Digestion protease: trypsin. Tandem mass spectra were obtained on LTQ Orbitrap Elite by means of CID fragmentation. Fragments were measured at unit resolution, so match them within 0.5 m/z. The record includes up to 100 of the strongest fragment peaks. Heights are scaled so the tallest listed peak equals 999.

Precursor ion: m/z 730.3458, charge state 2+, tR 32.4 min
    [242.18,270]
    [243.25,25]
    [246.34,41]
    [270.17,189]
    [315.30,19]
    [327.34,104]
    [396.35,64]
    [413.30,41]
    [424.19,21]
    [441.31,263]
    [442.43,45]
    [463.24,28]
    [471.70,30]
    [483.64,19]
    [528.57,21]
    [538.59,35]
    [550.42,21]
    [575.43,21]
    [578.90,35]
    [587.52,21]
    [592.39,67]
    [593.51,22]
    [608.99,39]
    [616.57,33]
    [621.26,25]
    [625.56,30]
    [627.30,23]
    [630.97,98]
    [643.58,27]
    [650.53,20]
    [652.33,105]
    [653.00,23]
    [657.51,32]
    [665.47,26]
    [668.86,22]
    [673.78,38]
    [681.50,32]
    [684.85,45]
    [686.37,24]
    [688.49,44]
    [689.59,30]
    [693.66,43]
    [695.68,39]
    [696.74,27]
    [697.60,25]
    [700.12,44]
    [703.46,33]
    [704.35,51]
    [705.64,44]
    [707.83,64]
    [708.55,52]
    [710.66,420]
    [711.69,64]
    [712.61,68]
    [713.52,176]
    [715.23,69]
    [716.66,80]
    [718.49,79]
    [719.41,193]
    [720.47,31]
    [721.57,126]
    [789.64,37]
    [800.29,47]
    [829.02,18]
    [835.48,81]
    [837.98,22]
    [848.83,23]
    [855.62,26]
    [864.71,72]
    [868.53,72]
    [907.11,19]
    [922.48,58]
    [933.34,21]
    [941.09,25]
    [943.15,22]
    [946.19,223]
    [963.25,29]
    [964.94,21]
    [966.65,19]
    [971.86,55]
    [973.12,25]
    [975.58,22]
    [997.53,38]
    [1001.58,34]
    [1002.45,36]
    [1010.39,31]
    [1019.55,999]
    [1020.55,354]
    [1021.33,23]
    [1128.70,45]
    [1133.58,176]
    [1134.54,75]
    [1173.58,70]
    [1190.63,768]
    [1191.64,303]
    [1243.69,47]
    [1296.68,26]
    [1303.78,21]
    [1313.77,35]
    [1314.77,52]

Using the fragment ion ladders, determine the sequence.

For precursor m/z 730.3458 and charge 2+: neutral mass 1458.677 Da.

y ions, from the C-terminus, starting at water plus a proton (19.018):
y? 463.24: +444.22 = an unread stretch
y? 592.39: +129.15 = E
y? 835.48: +243.09 = a gap, perhaps D + K/Q, or E + N, or G + W, or R + S
y? 922.48: +87.00 = S
y? 1019.55: +97.07 = P
y? 1133.58: +114.03 = N
y? 1190.63: +57.05 = G
y? 1303.78: +113.15 = L/I
Remaining mass between the last y ion and MH+: 155.90 = V with the terminal +57.02

The b series is read from the N-terminus and starts from a proton (1.007):
b2 270.17: +269.16 = a gap, perhaps L/I + R
b3 327.34: +57.17 = G
b4 441.31: +113.97 = N
b6 625.56: +184.25 = a gap, perhaps A + L/I, or P + S
b8 868.53: +242.97 = a gap, perhaps D + K/Q, or E + N, or G + W, or R + S
b9 997.53: +129.00 = E
b10 1128.70: +131.17 = M
b12 1313.77: +185.07 = a gap, perhaps A + N, or G + K/Q
MH+ less water exceeds the last b ion by 127.90, corresponding to K/Q

Result: (+57.02)-VLGNPS<242.97>EM<185.07>(K/Q), incomplete where a mass is shown. Mass does not tell L from I, so L stands for either.

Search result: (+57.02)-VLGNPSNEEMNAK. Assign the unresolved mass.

242.97: NE, 243.086 by calculation
185.07: NA, 185.080 by calculation
Peptide mass: 1458.677 Da (calculated).

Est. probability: 0.85
Annotation: a2 = 242.18, b2 = 270.17, y3-NH3 = 315.30, b3 = 327.34, a4 = 413.30, b4 = 441.31, b4 isotope = 442.43, y4 = 463.24, y5 = 592.39, y5 isotope = 593.51, b6 = 625.56, y12 2+ = 652.33, y6-H2O = 703.46, y6-NH3 = 704.35, y7 = 835.48, b8 = 868.53, y8 = 922.48, b9 = 997.53, y9-H2O = 1001.58, y9 = 1019.55, y9 isotope = 1020.55, b10 = 1128.70, y10 = 1133.58, y10 isotope = 1134.54, y11-NH3 = 1173.58, y11 = 1190.63, y11 isotope = 1191.64, b12-NH3 = 1296.68, y12 = 1303.78, b12 = 1313.77